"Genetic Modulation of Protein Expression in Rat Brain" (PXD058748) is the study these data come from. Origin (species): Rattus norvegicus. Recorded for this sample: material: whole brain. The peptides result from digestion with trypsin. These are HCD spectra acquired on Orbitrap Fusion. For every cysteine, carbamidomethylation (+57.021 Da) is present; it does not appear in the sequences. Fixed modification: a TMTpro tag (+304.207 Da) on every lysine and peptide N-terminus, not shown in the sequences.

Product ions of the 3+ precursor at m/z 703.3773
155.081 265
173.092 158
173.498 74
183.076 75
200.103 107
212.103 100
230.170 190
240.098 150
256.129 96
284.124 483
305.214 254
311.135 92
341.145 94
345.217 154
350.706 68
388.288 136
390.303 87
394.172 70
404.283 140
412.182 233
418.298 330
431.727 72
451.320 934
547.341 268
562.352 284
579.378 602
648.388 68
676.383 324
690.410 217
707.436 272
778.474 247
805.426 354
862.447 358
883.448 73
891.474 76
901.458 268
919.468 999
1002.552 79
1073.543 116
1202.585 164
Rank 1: LEEEGGPGEQAQQK
Assignment confidence: confident
Bond coverage: 12 of 13
Species: Rattus norvegicus
Residues whose order the peaks leave open: P7-G8
Peak identities:
* 155.081 = int GP
* 200.103 = int QA
* 212.103 = int GGP
* 284.124 = int PGE
* 305.214 = intact tag
* 341.145 = int EGGP
* 390.303 = a1
* 412.182 = int PGEQ
* 418.298 = b1
* 451.320 = y1
* 547.341 = b2
* 562.352 = y2-NH3
* 579.378 = y2
* 648.388 = a3
* 676.383 = b3
* 690.410 = y3-NH3
* 707.436 = y3
* 778.474 = y4
* 805.426 = b4
* 862.447 = b5
* 891.474 = a6
* 901.458 = b6-H2O
* 919.468 = b6
* 1073.543 = b8
* 1202.585 = b9